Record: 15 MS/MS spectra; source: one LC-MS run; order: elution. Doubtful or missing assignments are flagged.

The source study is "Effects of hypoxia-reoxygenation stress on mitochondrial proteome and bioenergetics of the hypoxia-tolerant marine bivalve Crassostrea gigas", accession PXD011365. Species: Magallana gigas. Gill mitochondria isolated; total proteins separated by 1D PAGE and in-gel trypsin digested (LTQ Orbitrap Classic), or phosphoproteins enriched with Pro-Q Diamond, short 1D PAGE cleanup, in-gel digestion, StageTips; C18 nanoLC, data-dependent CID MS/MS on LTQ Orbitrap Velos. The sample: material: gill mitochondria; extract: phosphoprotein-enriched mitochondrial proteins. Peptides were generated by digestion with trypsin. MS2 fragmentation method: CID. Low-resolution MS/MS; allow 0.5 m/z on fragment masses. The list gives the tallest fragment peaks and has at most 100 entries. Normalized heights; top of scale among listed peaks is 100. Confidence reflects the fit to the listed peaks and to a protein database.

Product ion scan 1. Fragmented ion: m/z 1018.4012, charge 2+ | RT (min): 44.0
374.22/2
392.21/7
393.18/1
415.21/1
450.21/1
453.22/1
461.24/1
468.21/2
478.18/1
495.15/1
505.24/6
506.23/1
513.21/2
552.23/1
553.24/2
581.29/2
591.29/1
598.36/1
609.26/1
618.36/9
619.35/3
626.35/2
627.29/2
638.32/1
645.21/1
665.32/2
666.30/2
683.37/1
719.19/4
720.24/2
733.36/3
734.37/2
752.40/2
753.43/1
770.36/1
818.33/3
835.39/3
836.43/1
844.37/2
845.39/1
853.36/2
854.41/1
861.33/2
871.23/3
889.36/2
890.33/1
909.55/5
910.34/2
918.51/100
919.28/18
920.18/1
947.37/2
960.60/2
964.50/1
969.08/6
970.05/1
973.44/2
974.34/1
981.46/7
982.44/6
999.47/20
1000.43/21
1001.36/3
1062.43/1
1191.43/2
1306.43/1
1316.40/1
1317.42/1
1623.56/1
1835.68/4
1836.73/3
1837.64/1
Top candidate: AQPDSDDDEDEVEENEAK via the M+1 peak - 99%
Residues the ladder does not order: A1-Q2, P3-D8, E9-E11, E13-K18
Fragment ions: y16^2+ 918.51 | y6 719.19 | y16 1835.68 | y16 M+1 1836.73 | y7 818.33 | b8 844.37 | y6 M+1 720.24 | b8 M+1 845.39

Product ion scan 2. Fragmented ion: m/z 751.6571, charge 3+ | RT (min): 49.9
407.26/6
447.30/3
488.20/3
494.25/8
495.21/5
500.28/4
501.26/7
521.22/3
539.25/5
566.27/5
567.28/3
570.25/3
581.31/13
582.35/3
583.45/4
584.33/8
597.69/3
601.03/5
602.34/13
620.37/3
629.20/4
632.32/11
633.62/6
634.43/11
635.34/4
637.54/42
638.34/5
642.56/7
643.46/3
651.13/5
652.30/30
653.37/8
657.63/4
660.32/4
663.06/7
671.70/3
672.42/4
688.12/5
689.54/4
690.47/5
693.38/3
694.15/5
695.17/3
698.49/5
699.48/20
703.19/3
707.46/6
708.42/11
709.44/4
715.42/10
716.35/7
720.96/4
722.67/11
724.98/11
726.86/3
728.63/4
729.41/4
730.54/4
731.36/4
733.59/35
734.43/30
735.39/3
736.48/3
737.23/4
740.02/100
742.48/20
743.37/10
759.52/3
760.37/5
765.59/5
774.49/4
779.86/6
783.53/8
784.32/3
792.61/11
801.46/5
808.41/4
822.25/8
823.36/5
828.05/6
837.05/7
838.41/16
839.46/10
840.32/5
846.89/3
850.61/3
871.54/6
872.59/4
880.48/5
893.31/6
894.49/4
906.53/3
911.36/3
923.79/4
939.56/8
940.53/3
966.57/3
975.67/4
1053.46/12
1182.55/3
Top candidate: E[+14.0157]C[+57.0215]DNHGIAC[+57.0215]ENTSVASSPYK - 55% or EC[+57.0215]D[+14.0157]NHGIAC[+57.0215]ENTSVASSPYK - 30% or anything else - 15%
Localization is not certain.
Fragment ions, taking the likeliest candidate: y6 652.30 | b12-H2O^2+ 699.48 | y8 838.41 | y5 581.31 | y10 1053.46 | b12^2+ 708.42 | y15^2+ or b14-H2O^2+ 792.61 | y8 M+1 839.46 | y15-H2O^2+ 783.53 | b7-H2O 822.25 | y4 494.25 | y6 M+1 653.37 | y9 939.56 | b8-H2O 893.31 | y3 407.26 | b8-H2O M+1 894.49 | y11 1182.55 | b8 911.36 | y5 M+1 582.35 | y9 M+1 940.53

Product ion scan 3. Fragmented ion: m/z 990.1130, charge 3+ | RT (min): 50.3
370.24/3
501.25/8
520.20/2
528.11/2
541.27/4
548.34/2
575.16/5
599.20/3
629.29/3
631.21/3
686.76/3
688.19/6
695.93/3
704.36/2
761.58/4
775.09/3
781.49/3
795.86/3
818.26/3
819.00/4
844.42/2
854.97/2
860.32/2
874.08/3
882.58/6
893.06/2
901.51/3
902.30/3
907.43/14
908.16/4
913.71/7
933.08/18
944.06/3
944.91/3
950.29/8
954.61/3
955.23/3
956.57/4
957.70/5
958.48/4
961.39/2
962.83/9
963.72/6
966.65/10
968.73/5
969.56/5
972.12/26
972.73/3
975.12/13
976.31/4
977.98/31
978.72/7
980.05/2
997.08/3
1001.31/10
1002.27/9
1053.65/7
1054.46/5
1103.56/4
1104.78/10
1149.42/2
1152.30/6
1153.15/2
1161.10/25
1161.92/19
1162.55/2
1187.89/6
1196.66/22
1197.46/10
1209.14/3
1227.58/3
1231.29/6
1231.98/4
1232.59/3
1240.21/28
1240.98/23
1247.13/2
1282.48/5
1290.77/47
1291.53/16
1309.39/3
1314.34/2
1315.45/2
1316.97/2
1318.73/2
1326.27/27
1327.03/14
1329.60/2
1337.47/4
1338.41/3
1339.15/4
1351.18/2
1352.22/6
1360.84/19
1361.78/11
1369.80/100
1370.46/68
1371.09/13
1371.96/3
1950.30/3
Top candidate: TQSATSANTLQTQSSAQNYPSEC[+57.0215]PMHK via the M+1 peak - 99%
Residues the ladder does not order: T1-Q2, N8-T9, S14-K27
Fragment ions: y25^2+ 1369.80 | y23^2+ 1290.77 | y22^2+ 1240.21 | y24^2+ 1326.27 | y20^2+ 1161.10 | y21^2+ 1196.66 | y25-H2O^2+ 1360.84 | y16^2+ 933.08 | y26-H2O^3+ 950.29 | y18^2+ 1053.65 | y15^2+ 882.58 | b11 1103.56 | y14^2+ 818.26 | b7-H2O 629.29 | b4-H2O 370.24 | y17^2+ 997.08

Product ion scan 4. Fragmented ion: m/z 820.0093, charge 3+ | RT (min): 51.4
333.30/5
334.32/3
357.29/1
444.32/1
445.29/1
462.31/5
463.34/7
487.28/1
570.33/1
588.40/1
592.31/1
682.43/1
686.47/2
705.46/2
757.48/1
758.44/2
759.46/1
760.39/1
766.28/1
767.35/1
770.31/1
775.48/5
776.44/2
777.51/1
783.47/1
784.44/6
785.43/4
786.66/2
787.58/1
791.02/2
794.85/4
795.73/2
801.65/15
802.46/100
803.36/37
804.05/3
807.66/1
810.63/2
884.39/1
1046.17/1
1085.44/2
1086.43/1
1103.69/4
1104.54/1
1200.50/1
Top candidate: HLDGGKEEDQFDNSSDYEAGDK via the M+2 peak - 90%
Residues the ladder does not order: H1-L2, D3-K22
Fragment ions: b5-H2O 462.31 | y20^2+ 1103.69

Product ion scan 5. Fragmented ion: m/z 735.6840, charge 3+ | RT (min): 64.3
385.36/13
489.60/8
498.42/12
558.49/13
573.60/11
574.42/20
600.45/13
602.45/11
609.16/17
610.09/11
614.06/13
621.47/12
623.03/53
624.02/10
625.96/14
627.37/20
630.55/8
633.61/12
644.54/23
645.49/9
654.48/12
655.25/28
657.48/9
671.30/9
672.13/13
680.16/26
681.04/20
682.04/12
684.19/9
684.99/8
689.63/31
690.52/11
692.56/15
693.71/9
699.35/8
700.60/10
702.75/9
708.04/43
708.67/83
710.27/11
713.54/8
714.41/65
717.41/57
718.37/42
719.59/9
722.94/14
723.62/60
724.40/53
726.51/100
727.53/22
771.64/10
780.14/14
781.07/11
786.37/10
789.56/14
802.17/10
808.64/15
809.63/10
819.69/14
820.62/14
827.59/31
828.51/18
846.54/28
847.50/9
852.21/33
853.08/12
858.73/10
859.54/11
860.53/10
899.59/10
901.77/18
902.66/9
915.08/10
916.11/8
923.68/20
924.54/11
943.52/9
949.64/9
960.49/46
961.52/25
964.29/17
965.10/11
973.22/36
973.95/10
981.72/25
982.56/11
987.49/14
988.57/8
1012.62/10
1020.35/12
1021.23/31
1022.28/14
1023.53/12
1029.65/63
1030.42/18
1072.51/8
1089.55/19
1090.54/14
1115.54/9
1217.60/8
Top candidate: LRDIEVTC[+57.0215]QENEDNEVIK via the M+1 peak - 55% or LRDIEVTC[+57.0215]QEN[+0.9840]EDNEVIK - 30% or anything else - 15%
Fragment ions, taking the likeliest candidate: b6 726.51 | b17^2+ 1029.65 | y6 717.41 | b10^2+ 623.03 | y8 960.49 | b16^2+ 973.22 | y11^2+ 689.63 | b7 827.59 | y7 846.54 | y8 M+1 961.52 | b6 M+1 727.53 | b5 627.37 | b15^2+ 923.68 | y9 1089.55 | y13^2+ 789.56 | b8 987.49 | y9 M+1 1090.54 | b9^2+ 558.49 | b3 385.36 | b4 498.42 | y5 602.45 | b13^2+ 802.17 | y8-NH3 943.52 | y7 M+1 847.50 | b9 1115.54 | y10 1217.60 | y9-NH3 1072.51 | y6-H2O 699.35 | b8 M+1 988.57

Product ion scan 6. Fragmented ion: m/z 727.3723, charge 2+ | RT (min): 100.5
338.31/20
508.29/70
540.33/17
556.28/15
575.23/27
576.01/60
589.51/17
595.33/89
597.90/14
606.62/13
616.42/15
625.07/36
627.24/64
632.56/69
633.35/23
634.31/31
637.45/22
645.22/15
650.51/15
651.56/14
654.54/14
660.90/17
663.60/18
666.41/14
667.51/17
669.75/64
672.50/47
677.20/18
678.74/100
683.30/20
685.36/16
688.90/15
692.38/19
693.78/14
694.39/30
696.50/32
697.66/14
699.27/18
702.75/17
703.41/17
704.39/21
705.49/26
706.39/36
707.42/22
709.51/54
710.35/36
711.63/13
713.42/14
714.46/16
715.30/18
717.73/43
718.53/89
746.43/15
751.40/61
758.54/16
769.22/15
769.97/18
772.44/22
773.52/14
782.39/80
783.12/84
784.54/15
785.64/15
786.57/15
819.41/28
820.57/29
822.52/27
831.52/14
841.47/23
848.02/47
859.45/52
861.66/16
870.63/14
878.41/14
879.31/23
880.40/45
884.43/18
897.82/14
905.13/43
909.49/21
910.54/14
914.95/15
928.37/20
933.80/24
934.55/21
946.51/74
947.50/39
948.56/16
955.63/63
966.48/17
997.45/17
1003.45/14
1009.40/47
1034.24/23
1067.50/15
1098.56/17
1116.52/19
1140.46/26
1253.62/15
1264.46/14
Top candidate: unidentified

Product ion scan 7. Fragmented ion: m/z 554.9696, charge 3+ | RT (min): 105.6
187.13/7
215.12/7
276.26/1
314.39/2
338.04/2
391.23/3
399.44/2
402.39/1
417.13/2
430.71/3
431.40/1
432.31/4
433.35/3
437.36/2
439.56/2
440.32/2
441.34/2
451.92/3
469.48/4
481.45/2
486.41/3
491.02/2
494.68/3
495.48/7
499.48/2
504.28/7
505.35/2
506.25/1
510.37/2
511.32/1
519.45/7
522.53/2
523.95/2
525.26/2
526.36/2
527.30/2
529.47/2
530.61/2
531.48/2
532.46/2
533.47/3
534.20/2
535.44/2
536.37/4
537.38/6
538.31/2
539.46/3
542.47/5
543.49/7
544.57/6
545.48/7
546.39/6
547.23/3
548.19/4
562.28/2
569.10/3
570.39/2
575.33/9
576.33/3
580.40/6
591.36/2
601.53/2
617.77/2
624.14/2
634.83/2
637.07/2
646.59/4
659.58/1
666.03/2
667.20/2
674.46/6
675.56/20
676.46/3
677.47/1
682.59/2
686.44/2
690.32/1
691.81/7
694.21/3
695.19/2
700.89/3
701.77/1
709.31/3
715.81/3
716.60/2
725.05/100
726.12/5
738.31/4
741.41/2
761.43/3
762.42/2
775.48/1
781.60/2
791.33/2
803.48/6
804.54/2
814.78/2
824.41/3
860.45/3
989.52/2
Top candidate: TLVGKN[+0.9840]FVEVALDEK - 98%
Residues the ladder does not order: T1-L2, G4-F7, D13-K15
Fragment ions: y13^2+ 725.05 | y12^2+ 675.56 | y5 575.33 | y4 504.28 | b2 215.12 | a2 187.13 | y6 674.46 | b11^2+ 580.40 | y7 803.48 | y3 391.23 | b8 860.45 | b7 761.43 | y5 M+1 576.33 | y4 M+1 505.35 | b9 989.52 | y7 M+1 804.54

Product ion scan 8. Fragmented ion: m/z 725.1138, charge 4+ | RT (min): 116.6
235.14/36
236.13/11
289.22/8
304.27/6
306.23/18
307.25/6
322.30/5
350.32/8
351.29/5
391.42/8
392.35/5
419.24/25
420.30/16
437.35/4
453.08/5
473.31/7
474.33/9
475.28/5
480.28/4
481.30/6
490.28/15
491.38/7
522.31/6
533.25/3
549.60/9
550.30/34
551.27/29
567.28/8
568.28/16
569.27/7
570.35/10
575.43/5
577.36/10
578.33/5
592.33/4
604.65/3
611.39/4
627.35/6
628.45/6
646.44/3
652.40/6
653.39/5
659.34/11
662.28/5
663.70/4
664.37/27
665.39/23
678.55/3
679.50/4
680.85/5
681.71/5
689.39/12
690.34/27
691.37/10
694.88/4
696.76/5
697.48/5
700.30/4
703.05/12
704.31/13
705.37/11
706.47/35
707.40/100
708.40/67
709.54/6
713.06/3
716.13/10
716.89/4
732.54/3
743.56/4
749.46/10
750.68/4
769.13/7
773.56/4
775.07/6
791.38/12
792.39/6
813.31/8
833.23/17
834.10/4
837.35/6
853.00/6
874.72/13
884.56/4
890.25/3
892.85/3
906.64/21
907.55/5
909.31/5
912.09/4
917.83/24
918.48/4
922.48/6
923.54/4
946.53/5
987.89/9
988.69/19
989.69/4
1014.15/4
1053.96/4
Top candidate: VKIPVDPKPEEPTSFFYMSEDALEK via the M+1 peak - 99%
Residues the ladder does not order: V1-D6, K8-T13, D21-L23
Fragment ions: y11^2+ 690.34 | b24^3+ 917.83 | b16^2+ 906.64 | b15^2+ or y14^2+ 833.23 | b23^3+ 874.72 | y6 704.31 | b18^3+ 703.05 | y7 791.38 | b17^3+ 659.34 | b13^2+ 716.13 | b7 749.46 | b17^2+ 987.89 | b6 652.40 | y7 M+1 792.39 | y8 922.48 | y5 575.43 | y8 M+1 923.54

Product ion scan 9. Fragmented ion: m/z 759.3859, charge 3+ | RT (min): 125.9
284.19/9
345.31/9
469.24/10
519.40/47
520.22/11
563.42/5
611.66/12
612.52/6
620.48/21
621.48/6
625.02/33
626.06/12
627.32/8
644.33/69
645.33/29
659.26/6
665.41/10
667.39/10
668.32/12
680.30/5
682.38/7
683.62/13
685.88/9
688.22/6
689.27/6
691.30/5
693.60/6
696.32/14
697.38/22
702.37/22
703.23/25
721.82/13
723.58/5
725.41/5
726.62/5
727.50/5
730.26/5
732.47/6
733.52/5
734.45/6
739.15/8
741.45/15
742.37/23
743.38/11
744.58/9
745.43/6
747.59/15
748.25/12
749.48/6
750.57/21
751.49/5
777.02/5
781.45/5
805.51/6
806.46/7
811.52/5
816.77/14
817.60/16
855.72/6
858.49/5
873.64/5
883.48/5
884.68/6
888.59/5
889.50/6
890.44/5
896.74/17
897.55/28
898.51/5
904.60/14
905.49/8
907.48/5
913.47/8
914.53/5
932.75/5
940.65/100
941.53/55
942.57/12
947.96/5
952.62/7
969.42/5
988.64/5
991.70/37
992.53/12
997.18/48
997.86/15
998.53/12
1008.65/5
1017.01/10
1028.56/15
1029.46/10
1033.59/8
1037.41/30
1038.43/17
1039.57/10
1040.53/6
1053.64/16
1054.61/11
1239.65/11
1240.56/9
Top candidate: GLLLSC[+57.0215]IRDPNPC[+71.0371]VFFEPK - 70% or anything else - 30%
Fragment ions: y15^2+ or y7 940.65 | b6 644.33 | y16^2+ 997.18 | y8^2+ 519.40 | y10^2+ 625.02 | y8 1037.41 | b6 M+1 645.33 | b11^2+ 620.48 | y8 M+1 1038.43 | y17^2+ 1053.64 | b9 1028.56 | y13^2+ 816.77 | b11 1239.65 | b17^2+ 1017.01 | b9 M+1 1029.46 | y5 667.39 | b3 284.19 | b11 M+1 1240.56 | b8 913.47 | y11^2+ 682.38 | b16^2+ 952.62 | b14^2+ 805.51 | b8 M+1 914.53 | b10^2+ 563.42

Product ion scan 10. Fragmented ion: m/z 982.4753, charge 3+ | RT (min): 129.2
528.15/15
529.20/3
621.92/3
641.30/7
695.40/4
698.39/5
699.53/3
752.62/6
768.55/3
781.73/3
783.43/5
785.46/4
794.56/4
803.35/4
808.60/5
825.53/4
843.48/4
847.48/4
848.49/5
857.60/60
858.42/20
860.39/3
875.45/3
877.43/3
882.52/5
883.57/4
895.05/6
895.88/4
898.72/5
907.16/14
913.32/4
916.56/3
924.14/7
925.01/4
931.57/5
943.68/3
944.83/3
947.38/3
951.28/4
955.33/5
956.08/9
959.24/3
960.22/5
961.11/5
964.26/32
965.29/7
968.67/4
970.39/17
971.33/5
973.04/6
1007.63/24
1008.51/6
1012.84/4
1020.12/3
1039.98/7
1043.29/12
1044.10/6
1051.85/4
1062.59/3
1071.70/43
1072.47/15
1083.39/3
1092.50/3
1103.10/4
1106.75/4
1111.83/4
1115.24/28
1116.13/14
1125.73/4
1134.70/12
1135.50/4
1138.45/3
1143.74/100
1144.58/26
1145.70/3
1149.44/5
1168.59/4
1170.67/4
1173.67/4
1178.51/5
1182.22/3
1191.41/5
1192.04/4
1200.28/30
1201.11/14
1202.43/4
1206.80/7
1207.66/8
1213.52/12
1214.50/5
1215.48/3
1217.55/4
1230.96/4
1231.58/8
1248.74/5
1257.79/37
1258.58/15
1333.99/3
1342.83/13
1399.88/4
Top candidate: EMGLDLGSGASNVPINFTKDDINM[+15.9949]YVK via the M+1 peak - 99%
Residues the ladder does not order: E1-M2, G3-L4, P14-D21, I22-K27
Fragment ions: y21^2+ 1143.74 | y14^2+ 857.60 | y19^2+ 1071.70 | y23^2+ 1257.79 | y16^2+ 964.26 | y22^2+ 1200.28 | y20^2+ 1115.24 | y17^2+ 1007.63 | b5-H2O 528.15 | y15^2+ 907.16 | y25^2+ 1342.83 | y18^2+ 1043.29 | b13-H2O 1213.52 | y21-H2O^2+ 1134.70 | b13 1231.58 | y6 783.43 | b13-H2O M+1 1214.50 | b8 803.35 | b9 860.39 | b5-H2O M+1 529.20

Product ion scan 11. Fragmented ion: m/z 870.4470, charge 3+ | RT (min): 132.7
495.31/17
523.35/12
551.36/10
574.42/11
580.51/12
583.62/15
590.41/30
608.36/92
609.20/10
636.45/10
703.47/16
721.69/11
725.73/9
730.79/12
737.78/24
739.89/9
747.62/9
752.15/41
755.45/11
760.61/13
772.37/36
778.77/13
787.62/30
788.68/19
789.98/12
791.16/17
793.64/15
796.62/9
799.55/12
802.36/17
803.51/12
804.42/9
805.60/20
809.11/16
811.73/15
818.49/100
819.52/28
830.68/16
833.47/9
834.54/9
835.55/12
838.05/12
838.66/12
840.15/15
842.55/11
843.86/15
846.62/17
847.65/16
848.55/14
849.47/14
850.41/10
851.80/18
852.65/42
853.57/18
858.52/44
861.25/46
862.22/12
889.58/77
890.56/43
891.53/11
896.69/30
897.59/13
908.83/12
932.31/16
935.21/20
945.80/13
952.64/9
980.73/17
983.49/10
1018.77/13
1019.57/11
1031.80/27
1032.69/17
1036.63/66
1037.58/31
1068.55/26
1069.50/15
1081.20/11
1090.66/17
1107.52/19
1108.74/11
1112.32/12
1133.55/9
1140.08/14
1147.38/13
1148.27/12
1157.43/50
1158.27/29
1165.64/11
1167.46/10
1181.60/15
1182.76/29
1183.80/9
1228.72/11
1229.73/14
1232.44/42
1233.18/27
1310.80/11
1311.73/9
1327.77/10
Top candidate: KSIEDMDIVEVNEAFAPQYLAVK - 99%
Specificity: one end was not made by the enzyme
Residues the ladder does not order: K1-V9, V11-E13, P17-L20
Fragment ions: y7 818.49 | y8 889.58 | y9 1036.63 | b15^2+ 861.25 | y8 M+1 890.56 | b22^2+ 1232.44 | b13^2+ 752.15 | y9 M+1 1037.58 | b14^2+ 787.62 | b21^2+ 1182.76 | y7 M+1 819.52 | b19^2+ or y10-NH3 1090.66 | b7-NH3 802.36 | y6-H2O 703.47 | b20^2+ 1147.38 | y14^2+ 789.98 | y13^2+ 725.73

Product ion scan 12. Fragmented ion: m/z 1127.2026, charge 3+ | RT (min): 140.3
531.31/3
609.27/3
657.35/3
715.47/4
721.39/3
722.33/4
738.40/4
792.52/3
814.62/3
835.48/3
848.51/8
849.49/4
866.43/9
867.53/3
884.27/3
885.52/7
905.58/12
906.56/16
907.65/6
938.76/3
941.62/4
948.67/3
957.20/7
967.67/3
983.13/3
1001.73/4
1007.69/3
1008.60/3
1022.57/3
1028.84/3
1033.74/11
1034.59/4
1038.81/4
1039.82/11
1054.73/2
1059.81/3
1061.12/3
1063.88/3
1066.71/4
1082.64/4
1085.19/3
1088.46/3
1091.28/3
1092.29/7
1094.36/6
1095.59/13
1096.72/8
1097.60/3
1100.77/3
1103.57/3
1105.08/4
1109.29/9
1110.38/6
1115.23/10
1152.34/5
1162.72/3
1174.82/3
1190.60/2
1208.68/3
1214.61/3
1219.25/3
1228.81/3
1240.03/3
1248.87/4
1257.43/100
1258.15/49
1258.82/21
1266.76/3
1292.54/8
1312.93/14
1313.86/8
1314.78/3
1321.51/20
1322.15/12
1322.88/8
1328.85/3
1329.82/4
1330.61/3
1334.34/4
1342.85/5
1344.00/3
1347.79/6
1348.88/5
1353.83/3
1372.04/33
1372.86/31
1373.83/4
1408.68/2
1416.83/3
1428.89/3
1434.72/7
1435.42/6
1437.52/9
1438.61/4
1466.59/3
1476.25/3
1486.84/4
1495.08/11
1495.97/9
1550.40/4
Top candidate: VYQDMTQPIINYYISSSHNTYLTDDQLR via the M+1 peak - 35% or VYQDMTQPIINYYISSSHN[+0.9840]TYLTDDQLR - 35% or anything else - 30%
A deamidated peptide is hard to tell from a heavier isotope of the unmodified one.
Fragment ions, taking the likeliest candidate: y21^2+ 1257.43 | y23^2+ 1372.04 | y22^2+ 1321.51 | b15-H2O^2+ 906.56 | y18^2+ 1095.59 | y26^3+ 1039.82 | y25^2+ 1495.08 | y26-H2O^3+ 1033.74 | b7 866.43 | y24^2+ 1437.52 | b6 738.40 | b12 1466.59 | b7 M+1 867.53 | y4 531.31

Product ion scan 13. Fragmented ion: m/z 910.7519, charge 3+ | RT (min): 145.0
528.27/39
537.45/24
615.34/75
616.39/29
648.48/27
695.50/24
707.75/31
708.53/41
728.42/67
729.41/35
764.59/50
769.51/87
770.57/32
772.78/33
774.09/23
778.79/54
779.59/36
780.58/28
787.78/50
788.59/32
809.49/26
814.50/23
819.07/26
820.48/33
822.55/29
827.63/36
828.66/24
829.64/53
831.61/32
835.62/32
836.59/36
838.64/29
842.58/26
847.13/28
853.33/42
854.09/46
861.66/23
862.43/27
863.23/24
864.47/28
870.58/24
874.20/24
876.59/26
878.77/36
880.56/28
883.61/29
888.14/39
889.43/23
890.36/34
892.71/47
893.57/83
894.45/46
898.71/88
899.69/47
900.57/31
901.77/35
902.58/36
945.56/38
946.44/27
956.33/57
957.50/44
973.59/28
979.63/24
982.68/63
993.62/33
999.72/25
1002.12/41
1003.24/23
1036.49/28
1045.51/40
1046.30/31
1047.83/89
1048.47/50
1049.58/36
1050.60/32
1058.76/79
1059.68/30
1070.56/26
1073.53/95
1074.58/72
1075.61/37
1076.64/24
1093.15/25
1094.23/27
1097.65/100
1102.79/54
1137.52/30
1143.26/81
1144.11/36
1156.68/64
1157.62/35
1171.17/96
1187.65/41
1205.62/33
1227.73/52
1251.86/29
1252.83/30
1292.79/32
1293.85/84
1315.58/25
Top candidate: EVGAGEKPEN[+0.9840]DDFNASLDILSSFM[+15.9949]K - 50% or EVGAGEKPENDDFN[+0.9840]ASLDILSSFM[+15.9949]K - 35% or anything else - 15%
Localization is not certain.
Fragment ions, taking the likeliest candidate: b20^2+ 1058.76 | y5 615.34 | y6 728.42 | y10 1156.68 | y11 1227.73 | b15^2+ 787.78 | b19^2+ 1002.12 | y21^2+ 1187.65 | y4 528.27 | b17^2+ 888.14 | b18^2+ 945.56 | y6 M+1 729.41 | y10 M+1 1157.62 | b16^2+ 831.61 | b24^2+ 1292.79 | b16-H2O^2+ 822.55 | y5 M+1 616.39 | y23^2+ 1251.86 | b21-H2O^2+ 1093.15 | b13^2+ 695.50

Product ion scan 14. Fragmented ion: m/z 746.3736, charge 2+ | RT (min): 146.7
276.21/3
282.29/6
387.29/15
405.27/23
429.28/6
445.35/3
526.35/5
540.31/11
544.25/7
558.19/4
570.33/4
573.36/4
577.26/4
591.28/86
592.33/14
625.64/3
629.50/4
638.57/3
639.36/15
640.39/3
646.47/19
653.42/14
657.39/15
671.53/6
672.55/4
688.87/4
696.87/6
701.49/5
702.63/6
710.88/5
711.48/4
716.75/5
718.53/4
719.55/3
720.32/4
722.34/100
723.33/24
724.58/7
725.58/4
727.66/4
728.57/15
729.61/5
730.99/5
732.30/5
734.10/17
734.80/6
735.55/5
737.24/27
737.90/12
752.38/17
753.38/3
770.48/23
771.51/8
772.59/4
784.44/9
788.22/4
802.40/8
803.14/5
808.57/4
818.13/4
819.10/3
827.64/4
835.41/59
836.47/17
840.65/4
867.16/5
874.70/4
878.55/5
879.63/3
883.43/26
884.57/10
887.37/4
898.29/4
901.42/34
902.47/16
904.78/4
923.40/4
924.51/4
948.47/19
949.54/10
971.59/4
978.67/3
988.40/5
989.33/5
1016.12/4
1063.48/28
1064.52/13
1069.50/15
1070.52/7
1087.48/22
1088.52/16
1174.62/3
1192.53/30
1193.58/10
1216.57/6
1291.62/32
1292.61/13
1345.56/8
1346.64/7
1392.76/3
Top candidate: not identified

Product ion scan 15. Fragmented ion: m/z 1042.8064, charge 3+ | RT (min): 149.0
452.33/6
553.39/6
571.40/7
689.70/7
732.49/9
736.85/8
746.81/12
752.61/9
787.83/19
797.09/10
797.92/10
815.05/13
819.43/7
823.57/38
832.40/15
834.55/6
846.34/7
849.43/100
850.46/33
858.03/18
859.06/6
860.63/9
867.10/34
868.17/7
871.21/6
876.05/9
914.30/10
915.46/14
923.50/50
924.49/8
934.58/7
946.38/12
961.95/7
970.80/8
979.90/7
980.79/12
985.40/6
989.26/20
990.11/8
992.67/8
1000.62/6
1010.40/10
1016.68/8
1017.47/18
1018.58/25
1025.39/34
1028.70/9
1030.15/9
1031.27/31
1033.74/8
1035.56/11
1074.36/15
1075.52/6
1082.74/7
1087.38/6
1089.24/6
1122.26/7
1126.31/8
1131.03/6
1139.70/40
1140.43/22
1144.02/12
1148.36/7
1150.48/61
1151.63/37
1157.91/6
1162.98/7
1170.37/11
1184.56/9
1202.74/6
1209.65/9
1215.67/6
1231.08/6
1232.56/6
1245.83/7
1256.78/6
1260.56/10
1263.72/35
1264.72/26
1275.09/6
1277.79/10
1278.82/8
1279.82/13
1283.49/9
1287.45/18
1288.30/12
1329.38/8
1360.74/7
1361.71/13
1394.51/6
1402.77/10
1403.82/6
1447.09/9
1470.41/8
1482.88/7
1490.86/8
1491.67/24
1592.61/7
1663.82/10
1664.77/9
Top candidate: not identified